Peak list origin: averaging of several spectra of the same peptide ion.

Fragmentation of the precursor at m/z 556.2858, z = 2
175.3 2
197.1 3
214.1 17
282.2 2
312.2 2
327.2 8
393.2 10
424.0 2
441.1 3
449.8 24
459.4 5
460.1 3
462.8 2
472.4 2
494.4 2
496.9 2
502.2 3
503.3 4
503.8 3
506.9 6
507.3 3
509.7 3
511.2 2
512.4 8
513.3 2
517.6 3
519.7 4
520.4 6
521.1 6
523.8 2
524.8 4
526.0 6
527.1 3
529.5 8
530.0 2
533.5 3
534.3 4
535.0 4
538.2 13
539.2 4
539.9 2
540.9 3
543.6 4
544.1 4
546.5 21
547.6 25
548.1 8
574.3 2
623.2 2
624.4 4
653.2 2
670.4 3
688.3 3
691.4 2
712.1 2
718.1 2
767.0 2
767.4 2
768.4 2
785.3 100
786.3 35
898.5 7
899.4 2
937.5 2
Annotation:
m/z 312.2: y2+ +HR
m/z 459.4: y3+ +F
m/z 574.3: y4+ +D
m/z 688.3: y5+ +N
m/z 785.3: y6+ +P
m/z 393.2: y6++
m/z 898.5: y7+ +I
m/z 449.8: y7++
m/z 214.1: b2+ +VN
m/z 327.2: b3+ +I
m/z 538.2: b5+ +PN
m/z 937.5: b8+ +DFH
m/z 767.4: y6-H2O+
m/z 197.1: b2-NH3+
m/z 520.4: b5-H2O+
m/z 547.6: p-H2O++
m/z 539.2: b5+ isotope
m/z 786.3: y6+ isotope
m/z 899.4: y7+ isotope
Match: VNIPNDFHR (very high)
Mods: none
Molecular formula: C49H74N16O14
Backbone bonds with an ion: 7 of 8
From protein: Vigilin 1 (vgl1, O59810)
Protein positions: 813-821
Stretches of unproven order: V1-N2

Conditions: Sample species: Schizosaccharomyces pombe. For these spectra the fragmentation method was CID. Fragment m/z values are accurate only to about 0.5.